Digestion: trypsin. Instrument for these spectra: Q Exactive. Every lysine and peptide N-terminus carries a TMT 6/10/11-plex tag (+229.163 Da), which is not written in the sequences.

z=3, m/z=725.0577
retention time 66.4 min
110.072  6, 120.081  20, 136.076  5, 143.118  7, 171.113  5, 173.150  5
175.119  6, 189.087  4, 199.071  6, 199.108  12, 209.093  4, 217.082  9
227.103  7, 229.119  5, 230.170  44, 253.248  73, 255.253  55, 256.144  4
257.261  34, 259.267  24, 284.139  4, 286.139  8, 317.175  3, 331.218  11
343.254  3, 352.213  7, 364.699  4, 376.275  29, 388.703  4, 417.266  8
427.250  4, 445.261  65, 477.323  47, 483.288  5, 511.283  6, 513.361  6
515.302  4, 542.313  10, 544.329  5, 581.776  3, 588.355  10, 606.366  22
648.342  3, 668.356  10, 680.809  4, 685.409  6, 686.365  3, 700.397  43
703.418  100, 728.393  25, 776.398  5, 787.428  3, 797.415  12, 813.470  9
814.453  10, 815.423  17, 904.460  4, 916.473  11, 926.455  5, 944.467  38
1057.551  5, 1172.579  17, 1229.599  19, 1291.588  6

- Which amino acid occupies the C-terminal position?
  Lysine (K)

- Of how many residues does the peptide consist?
  The peptide is 15 residues long.

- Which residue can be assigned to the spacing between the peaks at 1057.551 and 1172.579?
  For a gap of 115.028, the match is aspartate (D), with residue mass 115.027.

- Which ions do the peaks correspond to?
  143.12 = int GL-CO, 171.11 = int GL, 189.09 = int SE-CO, 199.07 = int SE-H2O, 199.11 = int PE-CO, 209.09 = int PE-H2O, 217.08 = int SE, 227.10 = int PE, 229.12 = int LD, 230.17 = cleaved tag, 256.14 = int PW-CO, 284.14 = int PW, 286.14 = int LDG, 331.22 = b1+, 352.21 = y4++, 376.28 = y1+, 417.27 = a2+, 427.25 = b2-H2O+, 445.26 = b2+, 477.32 = y2+, 542.31 = b3+, 588.36 = y3-H2O+, 606.37 = y3+, 685.41 = y4-H2O+, 700.40 = a4+, 703.42 = y4+, 728.39 = b4+, 787.43 = a5+, 797.42 = b5-H2O+, 813.47 = y5-H2O+, 814.45 = y5-NH3+, 815.42 = b5+, 916.47 = a6+, 926.46 = b6-H2O+, 944.47 = b6+, 1057.55 = b7+, 1172.58 = b8+, 1229.60 = b9+

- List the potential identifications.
  TNPWSELDGLQPETK
Match probability: 99%

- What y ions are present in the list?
  y1, y2, y3 and y4.

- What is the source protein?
  Methylenetetrahydrofolate reductase (KIW84_063214, A0A9D5A4J3, Pisum sativum), residues 409 to 423.